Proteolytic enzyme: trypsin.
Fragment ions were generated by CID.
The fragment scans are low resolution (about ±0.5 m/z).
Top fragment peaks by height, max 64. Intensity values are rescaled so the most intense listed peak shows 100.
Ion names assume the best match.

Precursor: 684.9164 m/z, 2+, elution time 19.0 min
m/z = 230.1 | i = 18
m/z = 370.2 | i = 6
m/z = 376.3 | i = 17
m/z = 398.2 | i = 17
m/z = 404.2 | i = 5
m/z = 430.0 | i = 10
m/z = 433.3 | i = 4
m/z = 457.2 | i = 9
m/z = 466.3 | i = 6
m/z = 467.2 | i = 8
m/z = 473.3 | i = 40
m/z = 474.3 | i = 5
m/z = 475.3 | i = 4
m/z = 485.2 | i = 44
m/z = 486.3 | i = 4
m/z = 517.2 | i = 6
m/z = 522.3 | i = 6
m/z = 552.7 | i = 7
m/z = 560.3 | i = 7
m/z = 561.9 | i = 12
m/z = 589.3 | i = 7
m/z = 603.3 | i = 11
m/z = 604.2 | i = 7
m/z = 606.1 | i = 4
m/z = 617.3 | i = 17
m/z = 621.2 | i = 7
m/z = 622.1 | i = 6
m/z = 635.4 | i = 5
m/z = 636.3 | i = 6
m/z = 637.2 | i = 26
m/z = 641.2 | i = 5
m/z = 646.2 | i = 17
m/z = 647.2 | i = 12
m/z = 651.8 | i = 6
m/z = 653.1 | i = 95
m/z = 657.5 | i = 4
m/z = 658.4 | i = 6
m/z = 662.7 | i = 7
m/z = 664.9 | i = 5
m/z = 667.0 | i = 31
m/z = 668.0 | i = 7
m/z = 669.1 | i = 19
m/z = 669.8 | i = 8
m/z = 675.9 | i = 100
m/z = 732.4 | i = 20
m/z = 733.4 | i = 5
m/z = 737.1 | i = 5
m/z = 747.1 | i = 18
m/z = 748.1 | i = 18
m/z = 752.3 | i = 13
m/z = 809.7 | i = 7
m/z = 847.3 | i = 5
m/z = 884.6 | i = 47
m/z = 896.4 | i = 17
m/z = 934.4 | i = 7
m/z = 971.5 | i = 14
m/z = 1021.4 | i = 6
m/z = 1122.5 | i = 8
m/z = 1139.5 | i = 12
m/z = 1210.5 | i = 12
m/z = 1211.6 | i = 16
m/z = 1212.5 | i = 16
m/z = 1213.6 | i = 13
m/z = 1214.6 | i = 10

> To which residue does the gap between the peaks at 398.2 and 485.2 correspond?
The interval measures 87.0 and matches serine (S), residue mass 87.0.

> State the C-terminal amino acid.
Lysine, written K.

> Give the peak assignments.
370.2 a_2, 376.3 y_1, 398.2 b_2, 457.2 a_3, 467.2 b_3-H2O, 473.3 y_2, 474.3 y_2 13C, 485.2 b_3, 560.3 y_3, 617.3 y_4, 675.9 p-H2O 2+, 752.3 b_6, 884.6 y_7, 896.4 b_8, 971.5 y_8

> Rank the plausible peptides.
[TMT6plex]-PASPVAGSPK[TMT6plex]
Certainty: very high

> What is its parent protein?
Bifunctional coenzyme A synthase (COASY, Q13057), residues 176 to 185.

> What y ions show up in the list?
y1, y2, y3, y4, y7 and y8.

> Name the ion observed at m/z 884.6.
That peak, m/z 884.6, is y_7: the last 7 residues (PVAGSPK), charge 1+.